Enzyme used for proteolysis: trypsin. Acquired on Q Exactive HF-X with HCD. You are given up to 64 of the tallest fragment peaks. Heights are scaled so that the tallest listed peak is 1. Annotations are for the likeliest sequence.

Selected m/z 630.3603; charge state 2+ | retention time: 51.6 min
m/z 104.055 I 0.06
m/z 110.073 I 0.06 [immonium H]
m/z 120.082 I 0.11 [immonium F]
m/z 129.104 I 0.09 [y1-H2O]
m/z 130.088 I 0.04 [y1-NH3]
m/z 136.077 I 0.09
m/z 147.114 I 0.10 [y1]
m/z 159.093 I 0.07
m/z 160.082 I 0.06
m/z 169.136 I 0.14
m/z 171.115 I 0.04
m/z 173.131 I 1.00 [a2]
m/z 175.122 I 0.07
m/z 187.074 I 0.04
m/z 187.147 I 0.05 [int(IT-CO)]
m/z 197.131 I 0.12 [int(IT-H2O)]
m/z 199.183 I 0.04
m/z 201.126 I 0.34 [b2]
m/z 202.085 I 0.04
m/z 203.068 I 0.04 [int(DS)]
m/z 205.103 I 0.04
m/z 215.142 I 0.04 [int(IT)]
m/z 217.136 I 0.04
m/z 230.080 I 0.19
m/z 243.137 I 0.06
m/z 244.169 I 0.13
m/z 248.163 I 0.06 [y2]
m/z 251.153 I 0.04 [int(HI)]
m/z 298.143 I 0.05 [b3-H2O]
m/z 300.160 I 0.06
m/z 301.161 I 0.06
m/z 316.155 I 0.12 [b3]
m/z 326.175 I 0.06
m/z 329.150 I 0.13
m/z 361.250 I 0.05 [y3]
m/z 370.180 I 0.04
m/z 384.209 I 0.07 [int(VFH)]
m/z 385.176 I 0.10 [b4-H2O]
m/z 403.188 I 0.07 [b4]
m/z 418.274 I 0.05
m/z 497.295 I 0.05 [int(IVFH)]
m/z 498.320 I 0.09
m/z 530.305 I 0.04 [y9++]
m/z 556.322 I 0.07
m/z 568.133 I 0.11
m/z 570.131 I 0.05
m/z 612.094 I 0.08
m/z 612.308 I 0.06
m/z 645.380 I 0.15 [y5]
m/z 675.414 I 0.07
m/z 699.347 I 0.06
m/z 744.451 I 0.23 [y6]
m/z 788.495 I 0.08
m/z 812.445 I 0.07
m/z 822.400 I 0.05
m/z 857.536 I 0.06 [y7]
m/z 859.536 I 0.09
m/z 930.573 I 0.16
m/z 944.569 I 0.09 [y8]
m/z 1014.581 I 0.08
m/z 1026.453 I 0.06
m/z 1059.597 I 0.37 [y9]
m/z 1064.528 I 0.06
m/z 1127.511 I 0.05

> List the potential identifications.
1) SIDSIVFHITK 0.99

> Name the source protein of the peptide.
RepB family plasmid replication initiator protein (KIJ07_04655, A0ABS7V2X4, Leuconostoc gelidum), residues 249 to 259; the same sequence is also encoded elsewhere (other genes: 2).